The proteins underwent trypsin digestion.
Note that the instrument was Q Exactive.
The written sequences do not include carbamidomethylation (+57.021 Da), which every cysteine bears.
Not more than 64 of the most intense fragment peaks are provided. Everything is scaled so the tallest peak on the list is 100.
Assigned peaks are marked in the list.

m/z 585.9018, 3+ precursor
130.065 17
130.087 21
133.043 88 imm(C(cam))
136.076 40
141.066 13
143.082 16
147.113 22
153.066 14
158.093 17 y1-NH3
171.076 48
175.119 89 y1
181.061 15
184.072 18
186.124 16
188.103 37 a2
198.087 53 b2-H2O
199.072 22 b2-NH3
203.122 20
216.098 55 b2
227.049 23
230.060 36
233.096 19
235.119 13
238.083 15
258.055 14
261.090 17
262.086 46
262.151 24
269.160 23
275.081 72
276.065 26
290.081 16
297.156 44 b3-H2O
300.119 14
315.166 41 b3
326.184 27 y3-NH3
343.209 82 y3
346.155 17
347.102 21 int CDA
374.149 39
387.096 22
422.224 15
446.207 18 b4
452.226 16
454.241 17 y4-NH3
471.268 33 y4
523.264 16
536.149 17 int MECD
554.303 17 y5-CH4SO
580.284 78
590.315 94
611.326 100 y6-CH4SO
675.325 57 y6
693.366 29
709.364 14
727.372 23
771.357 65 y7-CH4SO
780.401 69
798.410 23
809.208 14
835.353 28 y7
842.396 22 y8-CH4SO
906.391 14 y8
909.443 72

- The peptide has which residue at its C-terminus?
  Arginine, symbol R.

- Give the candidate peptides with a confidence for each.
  {"NTVMECDACGM[Oxidation]QPAR": "firm"}
Further peaks fit a co-eluting peptide: TCESLGAGGYR (2+), giving b2 262.086, y4 452.226, y5 523.264, y6 580.284, y7 693.366, y8 780.401, y9 909.443